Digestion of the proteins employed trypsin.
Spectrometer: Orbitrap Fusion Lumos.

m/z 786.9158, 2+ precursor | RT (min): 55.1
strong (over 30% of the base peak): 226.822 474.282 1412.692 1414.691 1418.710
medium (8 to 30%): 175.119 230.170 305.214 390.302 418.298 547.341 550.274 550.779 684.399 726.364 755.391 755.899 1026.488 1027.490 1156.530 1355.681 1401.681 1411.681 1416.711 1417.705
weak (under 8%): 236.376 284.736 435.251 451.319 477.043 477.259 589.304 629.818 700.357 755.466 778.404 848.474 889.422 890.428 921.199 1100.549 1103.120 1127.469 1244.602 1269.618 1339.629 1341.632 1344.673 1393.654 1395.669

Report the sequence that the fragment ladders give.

A precursor at m/z 786.9158 with charge 2+ means a neutral mass of 1571.817 Da.

From the C-terminus, the y series, with water plus one proton (19.018) as its origin:
y1 175.119: +156.101 = R
y3 474.282: +299.163 = a gap (could be L/I + W, in either order)
y4 589.304: +115.022 = D
y5 726.364: +137.060 = H
y6 889.422: +163.058 = Y
y7 1026.488: +137.066 = H
Last y ion to MH+: 546.34 = a gap (could be E + L/I, after taking off the terminal +304.21, in either order)

b fragments, read from the N-terminus, starting with one proton (1.007):
b1 418.298: +417.291 = L/I with the terminal +304.21
b2 547.341: +129.043 = E
b3 684.399: +137.058 = H

Result: (+304.21)-LEHYHD<299.163>R, incomplete where a mass is shown. I and L are not distinguished.

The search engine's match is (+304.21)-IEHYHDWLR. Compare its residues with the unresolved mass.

299.163 = WL (calculated 299.163)
Its calculated mass is 1571.817 Da, and the precursor gives 1571.817.

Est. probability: 0.99
What each peak is: [(474.282, "y(3)"), (550.779, "b(6)^2 isotope"), (175.119, "y(1)"), (418.298, "b(1)"), (550.274, "b(6)^2"), (684.399, "b(3)"), (305.214, "whole tag"), (390.302, "a(1)"), (547.341, "b(2)"), (726.364, "y(5)"), (1026.488, "y(7)"), (589.304, "y(4)"), (778.404, "precursor-NH3^2"), (889.422, "y(6)")]